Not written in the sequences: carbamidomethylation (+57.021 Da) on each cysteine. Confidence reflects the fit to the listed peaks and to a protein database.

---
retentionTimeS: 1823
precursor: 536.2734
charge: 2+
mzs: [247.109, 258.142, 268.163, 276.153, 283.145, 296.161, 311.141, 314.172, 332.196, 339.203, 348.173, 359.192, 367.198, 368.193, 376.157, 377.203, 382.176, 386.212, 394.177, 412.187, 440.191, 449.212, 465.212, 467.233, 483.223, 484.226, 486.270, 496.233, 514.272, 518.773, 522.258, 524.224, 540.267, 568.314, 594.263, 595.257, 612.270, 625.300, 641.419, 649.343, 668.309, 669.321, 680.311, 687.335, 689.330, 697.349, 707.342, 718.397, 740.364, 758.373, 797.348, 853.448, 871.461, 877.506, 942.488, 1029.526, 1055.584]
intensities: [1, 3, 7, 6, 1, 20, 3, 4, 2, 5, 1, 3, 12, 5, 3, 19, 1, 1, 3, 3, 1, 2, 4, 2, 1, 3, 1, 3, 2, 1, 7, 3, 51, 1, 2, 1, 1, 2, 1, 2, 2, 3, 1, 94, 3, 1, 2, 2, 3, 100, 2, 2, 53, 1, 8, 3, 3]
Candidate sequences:
  EALAFYTEK - 99%
Molecular formula: C50H74N10O16 | Calculated mass: 1070.5284 Da | Explained intensity: 85% | Bond coverage: 7 of 8 | From protein: Protein translocase subunit SecA (secA, A0A1M5JL05) | Protein positions: 885-893 | Protein's organism: Flavobacterium johnsoniae
Peak labels: y(6) (758.37) | y(5) (687.34) | y(7) (871.46) | y(4) (540.27) | b(3)-H2O (296.16) | y(3) (377.20) | b(4)-H2O (367.20) | y(8) (942.49) | y(4)-H2O (522.26) | y(2) (276.15) | b(3) (314.17) | internal-FYT-H2O (394.18) | y(5)-H2O (669.32) | internal-FYT (412.19) | y(3)-H2O (359.19) | internal-FY (311.14) | y(6)-H2O (740.36) | y(2)-H2O (258.14) | internal-LAF (332.20) | y(7)-H2O (853.45) | b(5)-H2O (514.27) | internal-AFY (382.18) | internal-FY-CO (283.15) | internal-AFYT (483.22)

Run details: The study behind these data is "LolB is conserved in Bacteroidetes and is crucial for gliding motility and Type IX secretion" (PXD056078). Sampled organism(s): Flavobacterium johnsoniae. Protein cleavage by trypsin. Mass spectrometer used: timsTOF Pro.